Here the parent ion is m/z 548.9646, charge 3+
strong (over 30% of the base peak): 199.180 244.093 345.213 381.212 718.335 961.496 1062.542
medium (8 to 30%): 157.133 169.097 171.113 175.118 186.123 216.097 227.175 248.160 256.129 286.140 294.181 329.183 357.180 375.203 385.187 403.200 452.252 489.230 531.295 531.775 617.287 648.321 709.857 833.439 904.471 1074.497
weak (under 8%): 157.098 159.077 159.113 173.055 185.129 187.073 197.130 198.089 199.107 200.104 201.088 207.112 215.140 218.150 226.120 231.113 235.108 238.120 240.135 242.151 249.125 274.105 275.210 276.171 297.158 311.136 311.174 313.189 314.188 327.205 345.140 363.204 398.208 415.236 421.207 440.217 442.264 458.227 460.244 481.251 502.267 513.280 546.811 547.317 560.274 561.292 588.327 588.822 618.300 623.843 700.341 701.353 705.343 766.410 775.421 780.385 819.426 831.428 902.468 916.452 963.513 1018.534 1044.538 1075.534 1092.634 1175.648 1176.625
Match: IIGDAITGAK(cam)STDPTK
Certainty: 0.75
Neutral mass: 1643.872 Da
Assignments: y2 248.160; y3 345.213; y4 460.244; y5 561.292; y6 648.321; y7 833.439; y8 904.471; y9 961.496; y9 2+ 481.251; y10 1062.542; y10 2+ 531.775; y11 1175.648; y11 2+ 588.327; y12 2+ 623.843; y14 2+ 709.857; y15 2+ 766.410; b2 227.175; y3-H2O 327.205; y10-H2O 1044.538; y14-NH3 2+ 701.353; b4-H2O 381.212; b5-H2O 452.252; a2 199.180; AI-CO internal 157.133; TG internal 159.077; IG internal 171.113; GD internal 173.055; AI internal 185.129; DA internal 187.073; IT-H2O internal 197.130; PT internal 199.107; IT internal 215.140; GDA internal 244.093; IGD internal 286.140; IGDA internal 357.180; K(cam)STD internal 489.230

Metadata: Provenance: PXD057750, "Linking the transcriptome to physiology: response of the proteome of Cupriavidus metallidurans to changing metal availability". The material is from Cupriavidus metallidurans CH34. Experimental condition: medium: Tris-buffered mineral salt medium with sodium gluconate. The proteins had been digested by trypsin. Tandem mass spectra were obtained on Orbitrap Exploris 480 by means of HCD fragmentation.